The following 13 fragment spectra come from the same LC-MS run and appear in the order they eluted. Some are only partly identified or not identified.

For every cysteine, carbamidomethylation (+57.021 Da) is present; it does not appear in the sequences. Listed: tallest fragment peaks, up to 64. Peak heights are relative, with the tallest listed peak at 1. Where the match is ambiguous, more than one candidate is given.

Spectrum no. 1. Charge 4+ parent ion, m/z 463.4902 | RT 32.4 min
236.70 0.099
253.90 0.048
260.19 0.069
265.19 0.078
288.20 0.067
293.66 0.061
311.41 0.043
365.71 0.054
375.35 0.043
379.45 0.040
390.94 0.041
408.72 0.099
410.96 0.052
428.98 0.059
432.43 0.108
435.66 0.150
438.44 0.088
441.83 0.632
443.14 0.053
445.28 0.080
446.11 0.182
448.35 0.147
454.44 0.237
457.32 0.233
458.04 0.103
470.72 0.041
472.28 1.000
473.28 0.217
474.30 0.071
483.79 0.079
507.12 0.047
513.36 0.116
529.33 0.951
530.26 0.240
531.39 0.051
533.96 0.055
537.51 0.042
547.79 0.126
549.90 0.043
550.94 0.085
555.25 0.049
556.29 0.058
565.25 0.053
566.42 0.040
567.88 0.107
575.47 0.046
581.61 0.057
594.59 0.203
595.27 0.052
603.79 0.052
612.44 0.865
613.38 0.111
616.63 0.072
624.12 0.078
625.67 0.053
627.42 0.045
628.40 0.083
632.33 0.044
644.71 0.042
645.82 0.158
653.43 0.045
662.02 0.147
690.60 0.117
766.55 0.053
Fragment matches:
| m/z | ion |
|---|---|
| 236.70 | y4++ |
| 288.20 | y2 |
| 375.35 | y3 |
| 408.72 | b10+++ |
| 441.83 | b11+++ |
| 472.28 | y4 |
| 473.28 | y4 iso1 |
| 529.33 | y5 |
| 530.26 | y5 iso1 |
| 547.79 | b9++ |
| 612.44 | b10++ |
| 628.40 | y6 |
| 662.02 | b11++ |
| 690.60 | b12++ |
Peptide call: RTN[Deamidated]HEIDVQEVGPSLR - favoured, 80%; or RTNHEIDVQ[Deamidated]EVGPSLR - outside chance, 5%

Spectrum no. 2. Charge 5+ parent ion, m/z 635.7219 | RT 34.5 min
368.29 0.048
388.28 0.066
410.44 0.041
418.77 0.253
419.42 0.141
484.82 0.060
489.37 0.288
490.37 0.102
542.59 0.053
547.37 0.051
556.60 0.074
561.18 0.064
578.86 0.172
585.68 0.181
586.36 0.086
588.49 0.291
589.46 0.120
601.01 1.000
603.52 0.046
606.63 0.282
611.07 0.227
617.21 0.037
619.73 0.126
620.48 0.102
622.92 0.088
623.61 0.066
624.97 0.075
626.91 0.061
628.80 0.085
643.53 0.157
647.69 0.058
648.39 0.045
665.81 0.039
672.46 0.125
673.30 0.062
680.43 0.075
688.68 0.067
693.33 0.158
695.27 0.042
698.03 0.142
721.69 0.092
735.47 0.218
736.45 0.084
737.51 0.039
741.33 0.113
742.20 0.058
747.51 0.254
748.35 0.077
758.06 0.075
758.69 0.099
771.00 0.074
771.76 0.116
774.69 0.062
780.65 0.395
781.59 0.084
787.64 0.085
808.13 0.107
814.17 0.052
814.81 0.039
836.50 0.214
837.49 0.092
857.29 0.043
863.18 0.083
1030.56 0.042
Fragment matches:
| m/z | ion |
|---|---|
| 388.28 | y3 |
| 418.77 | y7++ |
| 489.37 | y4 |
| 490.37 | y4 iso1 |
| 588.49 | y5 |
| 589.46 | y5 iso1 |
| 735.47 | y6 |
| 736.45 | y6 iso1 |
| 836.50 | y7 |
| 837.49 | y7 iso1 |
Peptide call: GIKENHPDVQINLHCHSTTGVTM[Oxidation]VTLQK with an M+1 precursor - uncertain, 50%; or GIKEN[Deamidated]HPDVQINLHCHSTTGVTM[Oxidation]VTLQK - outside chance, 15%; or GIKENHPDVQIN[Deamidated]LHCHSTTGVTM[Oxidation]VTLQK - outside chance, 10%

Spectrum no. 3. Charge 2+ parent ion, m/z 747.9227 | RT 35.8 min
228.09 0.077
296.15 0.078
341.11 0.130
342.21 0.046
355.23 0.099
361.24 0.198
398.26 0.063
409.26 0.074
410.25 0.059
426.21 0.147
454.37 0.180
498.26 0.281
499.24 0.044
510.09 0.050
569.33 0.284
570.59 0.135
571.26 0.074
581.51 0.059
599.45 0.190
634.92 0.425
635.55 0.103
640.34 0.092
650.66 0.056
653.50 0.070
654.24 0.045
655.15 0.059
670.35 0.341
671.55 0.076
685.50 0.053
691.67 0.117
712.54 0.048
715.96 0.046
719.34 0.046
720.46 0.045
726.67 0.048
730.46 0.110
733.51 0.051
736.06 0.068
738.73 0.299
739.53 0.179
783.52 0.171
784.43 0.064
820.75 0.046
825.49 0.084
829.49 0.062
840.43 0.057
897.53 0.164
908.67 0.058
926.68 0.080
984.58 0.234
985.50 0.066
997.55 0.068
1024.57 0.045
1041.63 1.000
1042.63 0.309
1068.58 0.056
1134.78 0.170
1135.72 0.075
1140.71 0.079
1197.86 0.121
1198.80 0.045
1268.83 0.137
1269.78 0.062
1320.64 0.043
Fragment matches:
| m/z | ion |
|---|---|
| 355.23 | b4 |
| 361.24 | y3 |
| 454.37 | b5 |
| 498.26 | y4 |
| 499.24 | y4 iso1 |
| 569.33 | y5 |
| 599.45 | y12++ |
| 634.92 | y13++ |
| 670.35 | y6 |
| 671.55 | y6 iso1 |
| 691.67 | y14++ |
| 712.54 | b8 |
| 738.73 | parent-H2O++ |
| 783.52 | y7 |
| 784.43 | y7 iso1 |
| 825.49 | b9 |
| 897.53 | y8 |
| 908.67 | b10-H2O |
| 926.68 | b10 |
| 984.58 | y9 |
| 985.50 | y9 iso1 |
| 997.55 | b11 |
| 1024.57 | y10-NH3 |
| 1041.63 | y10 |
| 1042.63 | y10 iso1 |
| 1134.78 | b12 |
| 1135.72 | b12 iso1 |
| 1140.71 | y11 |
| 1197.86 | y12 |
| 1198.80 | y12 iso1 |
| 1268.83 | y13 |
| 1269.78 | y13 iso1 |
| 1320.64 | b14 |
Peptide call: IIAGVGSNITAHSVR - secure, 99%
Elemental formula: C64H111N21O20
Calculated monoisotopic mass: 1493.8314 Da
Cleavages seen: 13 of 14
Protein's organism: Cutibacterium granulosum
Order not shown by the fragments: S13-V14

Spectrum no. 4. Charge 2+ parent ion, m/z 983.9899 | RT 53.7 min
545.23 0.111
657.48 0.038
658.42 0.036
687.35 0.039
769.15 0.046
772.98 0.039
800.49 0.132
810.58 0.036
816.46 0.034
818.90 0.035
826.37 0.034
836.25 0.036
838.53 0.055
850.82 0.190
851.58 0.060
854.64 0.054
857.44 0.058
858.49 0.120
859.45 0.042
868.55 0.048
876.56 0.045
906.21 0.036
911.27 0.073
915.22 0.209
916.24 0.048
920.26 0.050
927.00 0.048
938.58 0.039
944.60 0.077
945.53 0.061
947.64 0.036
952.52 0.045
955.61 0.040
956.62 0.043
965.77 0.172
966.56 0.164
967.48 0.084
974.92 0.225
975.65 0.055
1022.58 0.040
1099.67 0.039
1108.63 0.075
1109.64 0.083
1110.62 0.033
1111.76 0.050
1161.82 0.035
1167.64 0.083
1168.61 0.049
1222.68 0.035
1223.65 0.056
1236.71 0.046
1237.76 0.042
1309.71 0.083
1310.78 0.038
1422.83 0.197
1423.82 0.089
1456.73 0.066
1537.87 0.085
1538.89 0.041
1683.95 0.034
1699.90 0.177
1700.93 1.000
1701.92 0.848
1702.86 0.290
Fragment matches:
| m/z | ion |
|---|---|
| 545.23 | b5 |
| 687.35 | y5 |
| 800.49 | y6 |
| 868.55 | b8 |
| 876.56 | y15++ |
| 974.92 | parent-H2O++ |
| 1099.67 | y9 |
| 1167.64 | b11 |
| 1168.61 | b11 iso1 |
| 1236.71 | y10 |
| 1237.76 | y10 iso1 |
| 1422.83 | y12 |
| 1423.82 | y12 iso1 |
| 1537.87 | y13 |
| 1538.89 | y13 iso1 |
Peptide call: KSDVN[Deamidated]GEHALDLYTYLK - secure, 98%
Elemental formula: C88H135N21O30
Calculated monoisotopic mass: 1965.9684 Da
Cleavages seen: 7 of 16
Order not shown by the fragments: K1-S2, D3-V4, G6-E7, A9-D11, Y13-K17

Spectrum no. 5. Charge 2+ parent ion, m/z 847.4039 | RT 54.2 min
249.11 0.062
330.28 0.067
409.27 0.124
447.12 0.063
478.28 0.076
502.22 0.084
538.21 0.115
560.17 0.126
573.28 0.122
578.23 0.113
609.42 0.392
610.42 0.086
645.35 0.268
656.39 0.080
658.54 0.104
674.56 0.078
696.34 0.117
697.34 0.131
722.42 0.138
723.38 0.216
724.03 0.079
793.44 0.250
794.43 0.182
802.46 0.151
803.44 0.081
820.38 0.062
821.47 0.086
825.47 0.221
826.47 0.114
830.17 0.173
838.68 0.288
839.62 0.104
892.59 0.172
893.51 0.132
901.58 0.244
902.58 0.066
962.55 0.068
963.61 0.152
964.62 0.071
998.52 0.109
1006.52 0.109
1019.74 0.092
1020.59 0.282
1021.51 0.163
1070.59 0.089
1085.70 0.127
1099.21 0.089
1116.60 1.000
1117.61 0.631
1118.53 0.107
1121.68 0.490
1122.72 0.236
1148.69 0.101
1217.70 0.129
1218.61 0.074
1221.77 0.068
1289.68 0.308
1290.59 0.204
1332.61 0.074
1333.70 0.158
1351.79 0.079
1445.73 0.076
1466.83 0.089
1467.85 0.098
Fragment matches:
| m/z | ion |
|---|---|
| 249.11 | b2 |
| 478.28 | y4 |
| 560.17 | b5-H2O |
| 578.23 | b5 |
| 609.42 | y11++ |
| 696.34 | y6 |
| 723.38 | y13++ |
| 825.47 | y7 |
| 826.47 | y7 iso1 |
| 838.68 | parent-H2O++ |
| 962.55 | y8 |
| 998.52 | b9 |
| 1019.74 | y9 |
| 1116.60 | y10 |
| 1117.61 | y10 iso1 |
| 1217.70 | y11 |
| 1218.61 | y11 iso1 |
| 1289.68 | a12 |
| 1332.61 | y12 |
| 1445.73 | y13 |
Peptide call: TFIDTPGHEAFTAMR - secure, 99%
Elemental formula: C75H112N20O23S
Calculated monoisotopic mass: 1692.7930 Da
Cleavages seen: 9 of 14
Protein's organism: Cutibacterium granulosum
Order not shown by the fragments: T1-F2, A10-F11, T12-R15

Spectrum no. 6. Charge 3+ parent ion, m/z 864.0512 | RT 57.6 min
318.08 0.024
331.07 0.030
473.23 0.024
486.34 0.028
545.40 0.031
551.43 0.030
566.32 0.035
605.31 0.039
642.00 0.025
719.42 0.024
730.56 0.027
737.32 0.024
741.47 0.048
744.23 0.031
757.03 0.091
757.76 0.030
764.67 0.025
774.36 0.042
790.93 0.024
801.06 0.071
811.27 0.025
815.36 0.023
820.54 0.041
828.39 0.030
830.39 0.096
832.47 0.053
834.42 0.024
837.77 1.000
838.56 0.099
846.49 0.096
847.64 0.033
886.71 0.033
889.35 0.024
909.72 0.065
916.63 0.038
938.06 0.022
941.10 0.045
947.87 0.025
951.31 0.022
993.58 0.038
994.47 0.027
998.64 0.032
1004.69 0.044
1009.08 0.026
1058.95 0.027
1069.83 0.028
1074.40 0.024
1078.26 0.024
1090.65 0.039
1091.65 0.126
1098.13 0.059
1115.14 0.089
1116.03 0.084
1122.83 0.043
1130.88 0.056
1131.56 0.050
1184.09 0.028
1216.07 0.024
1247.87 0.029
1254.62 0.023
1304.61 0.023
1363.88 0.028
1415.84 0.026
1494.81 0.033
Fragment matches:
| m/z | ion |
|---|---|
| 545.40 | y5 |
| 757.03 | y13++ |
| 830.39 | y8 |
| 993.58 | y9 |
| 994.47 | y9 iso1 |
| 1090.65 | y10 |
| 1115.14 | y19++ |
Peptide call: DFVGYDQ[Deamidated]DHVWHPYGPMPAAMR - favoured, 80%

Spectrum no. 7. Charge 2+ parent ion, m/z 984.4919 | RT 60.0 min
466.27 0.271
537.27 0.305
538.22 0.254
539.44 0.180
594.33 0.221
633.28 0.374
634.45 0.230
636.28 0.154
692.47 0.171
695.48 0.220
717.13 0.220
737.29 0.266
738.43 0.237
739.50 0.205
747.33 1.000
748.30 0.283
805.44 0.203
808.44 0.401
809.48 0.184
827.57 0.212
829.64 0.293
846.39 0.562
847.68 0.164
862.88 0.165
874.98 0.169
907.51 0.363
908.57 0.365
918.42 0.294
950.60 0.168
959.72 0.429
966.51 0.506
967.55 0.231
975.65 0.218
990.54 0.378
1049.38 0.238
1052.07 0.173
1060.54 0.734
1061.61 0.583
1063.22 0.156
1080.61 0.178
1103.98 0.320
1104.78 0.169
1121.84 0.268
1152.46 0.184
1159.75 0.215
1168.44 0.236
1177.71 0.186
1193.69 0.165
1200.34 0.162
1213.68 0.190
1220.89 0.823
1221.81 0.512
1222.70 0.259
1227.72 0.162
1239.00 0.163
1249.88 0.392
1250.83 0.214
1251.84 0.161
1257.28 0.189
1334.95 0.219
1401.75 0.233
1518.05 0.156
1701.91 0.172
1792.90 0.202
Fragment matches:
| m/z | ion |
|---|---|
| 633.28 | y5 |
| 692.47 | y12-H2O++ |
| 695.48 | b6 |
| 747.33 | y6 |
| 748.30 | y6 iso1 |
| 808.44 | b7 |
| 809.48 | b7 iso1 |
| 827.57 | y14++ |
| 846.39 | y7 |
| 907.51 | b8 |
| 959.72 | y8 |
| 990.54 | b9-H2O |
| 1060.54 | y9 |
| 1061.61 | y9 iso1 |
| 1220.89 | b11 |
| 1221.81 | b11 iso1 |
| 1401.75 | y12 |
| 1792.90 | b16 |
Peptide call: TVLHDELVTLVNPDMDR with an M+1 precursor - probable, 90%
Elemental formula: C84H139N23O29S
Calculated monoisotopic mass: 1965.9830 Da
Cleavages seen: 10 of 16
Protein's organism: Cutibacterium granulosum
Order not shown by the fragments: T1-L3, H4-D5, P13-D16

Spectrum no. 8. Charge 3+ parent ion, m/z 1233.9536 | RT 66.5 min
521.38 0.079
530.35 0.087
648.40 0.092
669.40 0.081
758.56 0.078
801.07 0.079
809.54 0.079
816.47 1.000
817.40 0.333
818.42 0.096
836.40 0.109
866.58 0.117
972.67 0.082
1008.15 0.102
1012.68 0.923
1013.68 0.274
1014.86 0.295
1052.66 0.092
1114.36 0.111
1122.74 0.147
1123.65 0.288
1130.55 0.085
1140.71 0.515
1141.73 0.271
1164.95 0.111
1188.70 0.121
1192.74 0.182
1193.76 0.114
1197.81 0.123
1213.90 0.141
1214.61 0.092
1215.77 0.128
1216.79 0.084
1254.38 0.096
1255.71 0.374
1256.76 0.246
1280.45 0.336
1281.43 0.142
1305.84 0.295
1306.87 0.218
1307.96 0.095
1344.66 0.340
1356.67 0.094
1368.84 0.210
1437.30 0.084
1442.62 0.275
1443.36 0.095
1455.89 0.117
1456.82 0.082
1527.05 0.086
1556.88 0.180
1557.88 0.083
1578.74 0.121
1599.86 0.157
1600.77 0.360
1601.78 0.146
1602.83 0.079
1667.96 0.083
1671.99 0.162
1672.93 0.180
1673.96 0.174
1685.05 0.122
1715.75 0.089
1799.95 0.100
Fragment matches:
| m/z | ion |
|---|---|
| 530.35 | b5 |
| 648.40 | y6 |
| 809.54 | b8-H2O |
| 816.47 | y8 |
| 817.40 | y8 iso1 |
| 1008.15 | b19++ |
| 1012.68 | y10 |
| 1013.68 | y10 iso1 |
| 1122.74 | b21++ |
| 1123.65 | y11-H2O |
| 1141.73 | y11 |
| 1192.74 | b11 |
| 1193.76 | b11 iso1 |
| 1213.90 | b23-H2O++ |
| 1280.45 | b24++ |
| 1305.84 | b12 |
| 1306.87 | b12 iso1 |
| 1344.66 | b25++ |
| 1368.84 | y26++ |
| 1437.30 | y27++ |
| 1456.82 | y14 |
| 1527.05 | b29++ |
| 1556.88 | b15 |
| 1557.88 | y15 |
| 1667.96 | y16-H2O |
| 1671.99 | b16 |
| 1672.93 | b16 iso1 |
| 1685.05 | y32-H2O++ |
| 1799.95 | y34++ |
Peptide call: TVLDTALLHEVIGGHDPMDQTSIDQ[Deamidated]PVPATTEAAR - uncertain, 60%; or TVLDTALLHEVIGGHDPMDQ[Deamidated]TSIDQPVPATTEAAR - outside chance, 15%; or TVLDTALLHEVIGGHDPMDQTSIDQPVPATTEAAR with an M+1 precursor - outside chance, 10%

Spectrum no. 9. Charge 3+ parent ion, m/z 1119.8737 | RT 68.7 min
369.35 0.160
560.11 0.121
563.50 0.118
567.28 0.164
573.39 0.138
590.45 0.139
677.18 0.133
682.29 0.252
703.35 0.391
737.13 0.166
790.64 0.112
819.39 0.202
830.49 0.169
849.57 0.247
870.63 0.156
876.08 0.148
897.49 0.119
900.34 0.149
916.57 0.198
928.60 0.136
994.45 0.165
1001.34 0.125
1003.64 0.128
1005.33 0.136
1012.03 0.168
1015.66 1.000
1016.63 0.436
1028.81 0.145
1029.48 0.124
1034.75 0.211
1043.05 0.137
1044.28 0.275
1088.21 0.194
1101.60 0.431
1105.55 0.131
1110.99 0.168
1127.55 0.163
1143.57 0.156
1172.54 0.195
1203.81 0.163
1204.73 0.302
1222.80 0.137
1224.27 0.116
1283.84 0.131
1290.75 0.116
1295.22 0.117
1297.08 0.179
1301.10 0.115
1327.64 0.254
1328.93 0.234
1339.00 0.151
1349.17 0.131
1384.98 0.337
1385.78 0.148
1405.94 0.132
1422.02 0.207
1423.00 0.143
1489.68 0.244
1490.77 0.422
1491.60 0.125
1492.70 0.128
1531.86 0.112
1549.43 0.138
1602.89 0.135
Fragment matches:
| m/z | ion |
|---|---|
| 567.28 | y5 |
| 573.39 | b6-NH3 |
| 590.45 | b6 |
| 682.29 | y6 |
| 703.35 | b7 |
| 819.39 | y7 |
| 1003.64 | b10 |
| 1015.66 | y9 |
| 1016.63 | y9 iso1 |
| 1043.05 | b20++ |
| 1143.57 | y10 |
| 1327.64 | y24++ |
| 1489.68 | y13 |
| 1490.77 | b15-H2O |
| 1491.60 | b15-H2O iso1 |
| 1602.89 | y14 |
Peptide call: AGVPHQIN[Deamidated]NAASLFSVFLGCEQPVHDYEGAK with an M+1 precursor - probable, 85%
Elemental formula: C149H222N40O47S
Calculated monoisotopic mass: 3355.5932 Da
Cleavages seen: 11 of 30
Order not shown by the fragments: A1-Q6, N8-A10, A11-F17, G19-C20, P23-V24, Y27-K31

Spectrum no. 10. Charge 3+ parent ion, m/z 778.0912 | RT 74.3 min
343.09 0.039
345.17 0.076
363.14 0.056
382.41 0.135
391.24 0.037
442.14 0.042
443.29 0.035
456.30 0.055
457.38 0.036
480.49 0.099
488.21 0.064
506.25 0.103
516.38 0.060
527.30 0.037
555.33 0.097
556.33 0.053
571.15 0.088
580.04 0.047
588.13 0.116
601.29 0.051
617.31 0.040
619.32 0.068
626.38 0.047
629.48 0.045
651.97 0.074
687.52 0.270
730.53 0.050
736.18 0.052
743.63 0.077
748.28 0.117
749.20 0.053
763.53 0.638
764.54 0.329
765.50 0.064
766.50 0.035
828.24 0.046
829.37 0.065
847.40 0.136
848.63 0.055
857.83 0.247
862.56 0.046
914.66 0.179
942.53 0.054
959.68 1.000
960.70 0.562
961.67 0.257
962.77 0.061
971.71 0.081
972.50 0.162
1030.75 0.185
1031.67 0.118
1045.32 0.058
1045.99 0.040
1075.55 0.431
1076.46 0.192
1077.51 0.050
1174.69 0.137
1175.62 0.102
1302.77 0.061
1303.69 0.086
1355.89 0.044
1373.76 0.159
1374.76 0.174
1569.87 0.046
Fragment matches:
| m/z | ion |
|---|---|
| 382.41 | y7++ |
| 391.24 | b4 |
| 480.49 | y9++ |
| 488.21 | b5-H2O |
| 506.25 | b5 |
| 580.04 | y11++ |
| 588.13 | b11++ |
| 601.29 | b6-H2O |
| 619.32 | b6 |
| 629.48 | y12++ |
| 651.97 | b12++ |
| 743.63 | y14++ |
| 748.28 | b7 |
| 749.20 | b7 iso1 |
| 763.53 | y7 |
| 764.54 | y7 iso1 |
| 829.37 | b8-H2O |
| 847.40 | b8 |
| 857.83 | y16++ |
| 942.53 | b9-H2O |
| 959.68 | y9 |
| 960.70 | y9 iso1 |
| 971.71 | y18++ |
| 1030.75 | y10 |
| 1031.67 | y10 iso1 |
| 1045.32 | y19++ |
| 1075.55 | b10 |
| 1076.46 | b10 iso1 |
| 1174.69 | b11 |
| 1175.62 | b11 iso1 |
| 1302.77 | b12 |
| 1373.76 | b13 |
| 1569.87 | b15 |
Peptide call: AN[Deamidated]GFDLEVLDVQAPVPGLIVHK - probable, 95%
Elemental formula: C107H170N26O32
Calculated monoisotopic mass: 2331.2474 Da
Cleavages seen: 11 of 21
Protein's organism: Cutibacterium granulosum
Order not shown by the fragments: A1-G3, L9-D10, P14-V15, P16-K22

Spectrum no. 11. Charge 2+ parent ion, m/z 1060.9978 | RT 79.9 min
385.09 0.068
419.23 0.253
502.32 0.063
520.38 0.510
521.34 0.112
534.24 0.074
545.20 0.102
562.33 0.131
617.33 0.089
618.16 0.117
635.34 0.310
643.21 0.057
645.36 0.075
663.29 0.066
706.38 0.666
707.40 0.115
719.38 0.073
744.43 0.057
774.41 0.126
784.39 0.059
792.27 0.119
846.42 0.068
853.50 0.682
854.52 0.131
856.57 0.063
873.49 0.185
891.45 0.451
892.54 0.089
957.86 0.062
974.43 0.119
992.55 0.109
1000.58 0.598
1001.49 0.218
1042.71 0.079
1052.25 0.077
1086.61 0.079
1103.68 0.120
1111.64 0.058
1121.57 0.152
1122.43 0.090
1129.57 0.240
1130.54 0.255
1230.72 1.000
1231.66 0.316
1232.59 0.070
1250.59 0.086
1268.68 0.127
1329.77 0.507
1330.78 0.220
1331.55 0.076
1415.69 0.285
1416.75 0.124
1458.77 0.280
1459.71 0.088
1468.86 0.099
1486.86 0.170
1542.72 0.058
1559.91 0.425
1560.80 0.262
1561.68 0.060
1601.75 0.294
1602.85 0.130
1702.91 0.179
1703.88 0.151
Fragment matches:
| m/z | ion |
|---|---|
| 419.23 | y3 |
| 502.32 | y4-H2O |
| 520.38 | y4 |
| 521.34 | y4 iso1 |
| 534.24 | a5 |
| 545.20 | b5-NH3 |
| 562.33 | b5 |
| 617.33 | y5-H2O |
| 635.34 | y5 |
| 645.36 | b6-H2O |
| 663.29 | b6 |
| 706.38 | y6 |
| 707.40 | y6 iso1 |
| 774.41 | b7-H2O |
| 792.27 | b7 |
| 853.50 | y7 |
| 854.52 | y7 iso1 |
| 873.49 | b8-H2O |
| 891.45 | b8 |
| 892.54 | b8 iso1 |
| 974.43 | b9-H2O |
| 992.55 | b9 |
| 1000.58 | y8 |
| 1001.49 | y8 iso1 |
| 1052.25 | parent-H2O++ |
| 1111.64 | y9-H2O |
| 1121.57 | b10 |
| 1122.43 | b10 iso1 |
| 1129.57 | y9 |
| 1230.72 | y10 |
| 1231.66 | y10 iso1 |
| 1250.59 | b11-H2O |
| 1268.68 | b11 |
| 1329.77 | y11 |
| 1330.78 | y11 iso1 |
| 1415.69 | b12 |
| 1416.75 | b12 iso1 |
| 1458.77 | y12 |
| 1459.71 | y12 iso1 |
| 1486.86 | b13 |
| 1542.72 | y13-NH3 |
| 1559.91 | y13 |
| 1560.80 | y13 iso1 |
| 1601.75 | b14 |
| 1602.85 | b14 iso1 |
| 1702.91 | b15 |
| 1703.88 | b15 iso1 |
Peptide call: FGN[Deamidated]EITEVTEFFADTPFR - probable, 90%
Elemental formula: C98H137N21O32
Calculated monoisotopic mass: 2119.9739 Da
Cleavages seen: 11 of 17
Protein's organism: Cutibacterium granulosum
Order not shown by the fragments: F1-I5, P16-R18

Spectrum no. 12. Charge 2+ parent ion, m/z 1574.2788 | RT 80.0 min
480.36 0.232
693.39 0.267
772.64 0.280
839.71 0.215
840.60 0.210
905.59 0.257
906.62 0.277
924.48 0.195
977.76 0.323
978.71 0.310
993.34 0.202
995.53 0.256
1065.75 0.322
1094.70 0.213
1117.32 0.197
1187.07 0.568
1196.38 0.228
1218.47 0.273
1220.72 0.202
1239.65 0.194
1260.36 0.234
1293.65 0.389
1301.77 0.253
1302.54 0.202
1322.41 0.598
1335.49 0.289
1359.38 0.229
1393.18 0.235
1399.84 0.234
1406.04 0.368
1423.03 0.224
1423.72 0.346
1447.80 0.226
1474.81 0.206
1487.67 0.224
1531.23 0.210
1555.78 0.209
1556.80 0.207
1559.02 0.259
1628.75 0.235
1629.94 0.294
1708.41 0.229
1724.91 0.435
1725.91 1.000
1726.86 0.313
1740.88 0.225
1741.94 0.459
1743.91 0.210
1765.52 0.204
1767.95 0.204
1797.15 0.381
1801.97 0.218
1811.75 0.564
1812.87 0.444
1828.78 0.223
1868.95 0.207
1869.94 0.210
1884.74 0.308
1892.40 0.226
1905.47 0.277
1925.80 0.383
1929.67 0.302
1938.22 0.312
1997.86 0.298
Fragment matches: none made
Peptide call: none found

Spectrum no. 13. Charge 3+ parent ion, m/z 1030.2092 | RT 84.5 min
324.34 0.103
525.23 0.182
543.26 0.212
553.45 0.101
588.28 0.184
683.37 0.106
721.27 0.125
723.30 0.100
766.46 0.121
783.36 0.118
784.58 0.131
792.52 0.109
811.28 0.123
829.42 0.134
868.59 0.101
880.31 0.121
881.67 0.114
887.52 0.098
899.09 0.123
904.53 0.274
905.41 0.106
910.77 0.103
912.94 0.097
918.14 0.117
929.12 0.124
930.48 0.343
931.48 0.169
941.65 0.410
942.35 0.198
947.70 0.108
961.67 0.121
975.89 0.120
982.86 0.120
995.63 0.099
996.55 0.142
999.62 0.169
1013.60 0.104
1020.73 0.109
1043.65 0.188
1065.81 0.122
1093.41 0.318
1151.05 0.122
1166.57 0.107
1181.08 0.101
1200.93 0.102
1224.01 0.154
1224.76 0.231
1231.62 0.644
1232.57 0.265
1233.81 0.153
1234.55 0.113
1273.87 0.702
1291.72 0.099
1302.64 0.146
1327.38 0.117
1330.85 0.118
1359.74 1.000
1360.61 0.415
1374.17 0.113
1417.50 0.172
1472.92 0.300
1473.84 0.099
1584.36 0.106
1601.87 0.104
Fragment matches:
| m/z | ion |
|---|---|
| 525.23 | b6-H2O |
| 543.26 | b6 |
| 811.28 | b17++ |
| 887.52 | b9-NH3 or y25+++ |
| 904.53 | b9 |
| 905.41 | b9 iso1 |
| 918.14 | b19++ |
| 961.67 | b10 |
| 1043.65 | b22-H2O++ |
| 1093.41 | y21++ |
| 1166.57 | y22++ |
| 1224.01 | y23++ |
| 1273.87 | y24++ |
| 1374.17 | y26++ |
| 1417.50 | y27++ |
Peptide call: GVVSSIVN[Deamidated]FGAFVDLGGVDGLVHVSELSWK - uncertain, 55%

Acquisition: Source organism: Cutibacterium granulosum DSM 20700. Enzyme used for proteolysis: trypsin. Instrument = Orbitrap Fusion Lumos; fragmentation = CID. Low-resolution MS/MS; allow 0.5 m/z on fragment masses.